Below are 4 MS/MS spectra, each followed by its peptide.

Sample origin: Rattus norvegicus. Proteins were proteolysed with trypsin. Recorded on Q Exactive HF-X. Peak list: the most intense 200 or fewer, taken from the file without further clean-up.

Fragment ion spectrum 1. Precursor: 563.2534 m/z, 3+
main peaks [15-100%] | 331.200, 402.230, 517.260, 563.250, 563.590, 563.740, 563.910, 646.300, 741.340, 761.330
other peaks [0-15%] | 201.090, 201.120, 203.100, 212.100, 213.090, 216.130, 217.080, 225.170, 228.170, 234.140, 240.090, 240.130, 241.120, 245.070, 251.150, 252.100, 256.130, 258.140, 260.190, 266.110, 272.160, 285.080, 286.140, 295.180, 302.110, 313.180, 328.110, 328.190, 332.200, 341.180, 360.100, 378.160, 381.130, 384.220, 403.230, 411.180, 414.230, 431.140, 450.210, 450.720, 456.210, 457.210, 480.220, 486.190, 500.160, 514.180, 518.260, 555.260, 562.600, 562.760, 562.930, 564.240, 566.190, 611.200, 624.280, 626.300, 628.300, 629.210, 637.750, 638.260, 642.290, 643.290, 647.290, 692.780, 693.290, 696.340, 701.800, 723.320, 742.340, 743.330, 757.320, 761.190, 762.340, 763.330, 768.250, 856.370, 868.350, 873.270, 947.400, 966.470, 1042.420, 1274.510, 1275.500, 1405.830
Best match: DAVKPDDWDEDAPSK
ID confidence: 0.99
Close rivals: n/a
Modified residues: none
Ion assignments: 216.130 is y2-H2O, 228.170 is int. VK, 234.140 is y2, 256.130 is int. APS, 258.140 is a3, 286.140 is b3, 302.110 is int. DW, 313.180 is y3-H2O, 328.110 is int. PDD, 331.200 is y3, 332.200 is y3+i, 341.180 is int. KPD, 360.100 is int. DED, 384.220 is y4-H2O, 402.230 is y4, 403.230 is y4+i, 414.230 is b4, 431.140 is int. DEDA, 517.260 is y5, 518.260 is y5+i, 563.250 is prec(3+), 626.300 is b6, 628.300 is y6-H2O, 637.750 is y11(2+), 646.300 is y6, 701.800 is y12(2+), 723.320 is b7-H2O, 741.340 is b7, 742.340 is b7+i, 743.330 is y7-H2O, 761.330 is y7, 762.340 is y7+i, 947.400 is y8, 1274.510 is y11

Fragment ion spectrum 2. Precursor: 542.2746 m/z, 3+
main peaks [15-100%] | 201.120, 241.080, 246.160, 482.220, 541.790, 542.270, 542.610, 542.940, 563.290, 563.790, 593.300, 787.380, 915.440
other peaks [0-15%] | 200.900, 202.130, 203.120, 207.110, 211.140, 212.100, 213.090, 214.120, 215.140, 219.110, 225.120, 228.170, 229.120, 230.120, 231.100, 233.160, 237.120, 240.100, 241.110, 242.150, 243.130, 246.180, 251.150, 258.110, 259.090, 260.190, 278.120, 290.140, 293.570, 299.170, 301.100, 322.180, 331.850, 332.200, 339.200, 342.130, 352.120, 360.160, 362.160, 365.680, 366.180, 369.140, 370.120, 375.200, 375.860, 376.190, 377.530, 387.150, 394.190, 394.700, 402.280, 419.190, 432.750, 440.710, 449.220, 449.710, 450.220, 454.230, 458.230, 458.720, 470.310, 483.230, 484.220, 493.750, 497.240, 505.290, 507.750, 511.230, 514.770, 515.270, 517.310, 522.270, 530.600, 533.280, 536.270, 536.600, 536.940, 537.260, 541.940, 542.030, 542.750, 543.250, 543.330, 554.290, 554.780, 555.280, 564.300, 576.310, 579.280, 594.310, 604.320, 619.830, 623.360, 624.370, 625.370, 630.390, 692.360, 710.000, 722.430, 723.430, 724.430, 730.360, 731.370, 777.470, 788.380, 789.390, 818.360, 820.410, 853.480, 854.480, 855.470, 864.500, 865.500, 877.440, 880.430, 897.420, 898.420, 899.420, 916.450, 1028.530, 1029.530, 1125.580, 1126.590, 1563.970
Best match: QEEIPLQGHAFEAR
ID confidence: 0.99
Close rivals: n/a
Modified residues: none
Ion assignments: 219.110 is int. AF, 240.100 is b2-H2O, 241.080 is b2-NH3, 242.150 is int. LQ, 246.160 is y2, 258.110 is b2, 259.090 is int. EE, 299.170 is int. LQG, 339.200 is int. PLQ, 365.680 is y6(2+), 366.180 is y6(2+)+i, 369.140 is b3-H2O, 370.120 is b3-NH3, 375.200 is y3, 387.150 is b3, 394.190 is y7(2+), 419.190 is int. AFEA, 449.220 is y8-H2O(2+), 449.710 is y8-NH3(2+), 458.230 is y8(2+), 482.220 is b4-H2O, 507.750 is b9-H2O(2+), 514.770 is y9(2+), 515.270 is y9(2+)+i, 522.270 is y4, 533.280 is int. PLQGH, 536.270 is prec-H2O(3+), 536.600 is prec-H2O(3+)+i, 542.270 is prec(3+), 554.290 is y10-H2O(2+), 554.780 is y10-NH3(2+), 555.280 is y10-NH3(2+)+i, 563.290 is y10(2+), 563.790 is y10(2+)+i, 579.280 is b5-H2O, 593.300 is y5, 604.320 is int. PLQGHA, 619.830 is y11(2+), 692.360 is b6-H2O, 730.360 is y6, 731.370 is y6+i, 787.380 is y7, 788.380 is y7+i, 789.390 is y7+2i, 820.410 is b7-H2O, 877.440 is b8-H2O, 897.420 is y8-H2O, 898.420 is y8-NH3, 899.420 is y8-NH3+i, 915.440 is y8, 916.450 is y8+i, 1028.530 is y9, 1029.530 is y9+i, 1125.580 is y10, 1126.590 is y10+i

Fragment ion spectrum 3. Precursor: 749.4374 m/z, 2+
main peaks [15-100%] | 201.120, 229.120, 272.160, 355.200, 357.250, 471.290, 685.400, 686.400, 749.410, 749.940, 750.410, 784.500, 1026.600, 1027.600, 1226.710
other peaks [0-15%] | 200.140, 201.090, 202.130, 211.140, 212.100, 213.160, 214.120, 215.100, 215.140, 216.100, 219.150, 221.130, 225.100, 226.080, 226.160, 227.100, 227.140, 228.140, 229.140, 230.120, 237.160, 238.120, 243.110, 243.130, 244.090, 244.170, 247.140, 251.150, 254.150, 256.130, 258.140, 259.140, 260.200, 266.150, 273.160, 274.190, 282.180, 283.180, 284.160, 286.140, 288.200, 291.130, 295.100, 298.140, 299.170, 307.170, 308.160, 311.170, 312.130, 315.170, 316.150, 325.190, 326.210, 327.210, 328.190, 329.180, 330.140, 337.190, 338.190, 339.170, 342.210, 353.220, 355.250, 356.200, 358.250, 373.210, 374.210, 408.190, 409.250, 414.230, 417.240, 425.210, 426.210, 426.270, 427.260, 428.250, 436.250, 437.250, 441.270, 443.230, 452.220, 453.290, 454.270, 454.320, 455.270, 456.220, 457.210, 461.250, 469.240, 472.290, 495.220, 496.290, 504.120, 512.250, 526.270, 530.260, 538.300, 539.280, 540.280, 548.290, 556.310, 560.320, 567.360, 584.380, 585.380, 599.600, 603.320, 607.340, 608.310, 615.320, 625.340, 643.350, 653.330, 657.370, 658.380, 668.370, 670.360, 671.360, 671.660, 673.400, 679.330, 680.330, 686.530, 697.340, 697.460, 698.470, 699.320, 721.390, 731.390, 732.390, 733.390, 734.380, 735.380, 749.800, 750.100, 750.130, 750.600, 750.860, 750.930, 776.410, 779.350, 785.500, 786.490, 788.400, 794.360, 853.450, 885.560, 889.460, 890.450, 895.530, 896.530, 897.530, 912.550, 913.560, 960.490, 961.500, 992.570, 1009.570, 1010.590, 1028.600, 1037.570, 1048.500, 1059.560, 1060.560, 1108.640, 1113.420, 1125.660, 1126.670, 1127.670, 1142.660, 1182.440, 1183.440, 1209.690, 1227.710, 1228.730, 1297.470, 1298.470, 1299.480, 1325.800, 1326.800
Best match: TAVTVNQSLLNPLK
ID confidence: 0.99
Close rivals: n/a
Modified residues: none
Ion assignments: 244.170 is a3, 254.150 is b3-H2O, 260.200 is y2, 272.160 is b3, 311.170 is int. QSL-H2O, 312.130 is int. NQS-H2O, 325.190 is int. LNP, 329.180 is int. QSL, 330.140 is int. NQS, 355.200 is b4-H2O, 356.200 is b4-H2O+i, 357.250 is y3, 358.250 is y3+i, 373.210 is b4, 374.210 is b4+i, 428.250 is int. SLLN, 454.270 is b5-H2O, 455.270 is b5-H2O+i, 471.290 is y4, 472.290 is y4+i, 567.360 is y5-NH3, 584.380 is y5, 585.380 is y5+i, 697.340 is b7-NH3, 697.460 is y6, 784.500 is y7, 785.500 is y7+i, 895.530 is y8-NH3, 896.530 is y8-NH3+i, 897.530 is y8-NH3+2i, 912.550 is y8, 913.560 is y8+i, 1009.570 is b10-H2O, 1026.600 is y9, 1027.600 is y9+i, 1028.600 is y9+2i, 1108.640 is y10-NH3, 1125.660 is y10, 1126.670 is y10+i, 1127.670 is y10+2i, 1209.690 is y11-NH3, 1226.710 is y11, 1227.710 is y11+i, 1325.800 is y12, 1326.800 is y12+i

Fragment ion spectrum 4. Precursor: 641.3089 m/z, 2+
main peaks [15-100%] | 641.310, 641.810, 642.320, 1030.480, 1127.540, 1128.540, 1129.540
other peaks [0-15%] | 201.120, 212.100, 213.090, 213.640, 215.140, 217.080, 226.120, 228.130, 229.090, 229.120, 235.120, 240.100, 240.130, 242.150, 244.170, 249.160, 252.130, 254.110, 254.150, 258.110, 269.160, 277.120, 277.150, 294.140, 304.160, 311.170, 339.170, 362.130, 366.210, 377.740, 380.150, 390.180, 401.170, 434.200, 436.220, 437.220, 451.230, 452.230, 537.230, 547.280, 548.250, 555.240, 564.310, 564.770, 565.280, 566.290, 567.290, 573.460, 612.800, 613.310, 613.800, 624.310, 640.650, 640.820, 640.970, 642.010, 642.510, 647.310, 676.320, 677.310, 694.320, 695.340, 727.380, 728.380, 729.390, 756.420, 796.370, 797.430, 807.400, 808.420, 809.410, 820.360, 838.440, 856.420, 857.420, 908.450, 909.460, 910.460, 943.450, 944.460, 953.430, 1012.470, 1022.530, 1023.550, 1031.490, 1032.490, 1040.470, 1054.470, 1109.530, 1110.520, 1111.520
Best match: GPPSSEYIFER
ID confidence: 0.99
Close rivals: n/a
Modified residues: none
Ion assignments: 217.080 is int. SE, 252.130 is b3, 277.120 is int. FE, 304.160 is y2, 311.170 is a4, 339.170 is b4, 434.200 is y3-NH3, 451.230 is y3, 452.230 is y3+i, 537.230 is b6-H2O, 547.280 is y4-NH3, 555.240 is b6, 564.310 is y4, 612.800 is y10(2+), 641.310 is prec(2+), 641.810 is prec(2+)+i, 677.310 is int. PSSEYI, 727.380 is y5, 728.380 is y5+i, 729.390 is y5+2i, 856.420 is y6, 857.420 is y6+i, 943.450 is y7, 944.460 is y7+i, 1012.470 is y8-H2O, 1030.480 is y8, 1031.490 is y8+i, 1032.490 is y8+2i, 1109.530 is y9-H2O, 1110.520 is y9-NH3, 1111.520 is y9-NH3+i, 1127.540 is y9, 1128.540 is y9+i, 1129.540 is y9+2i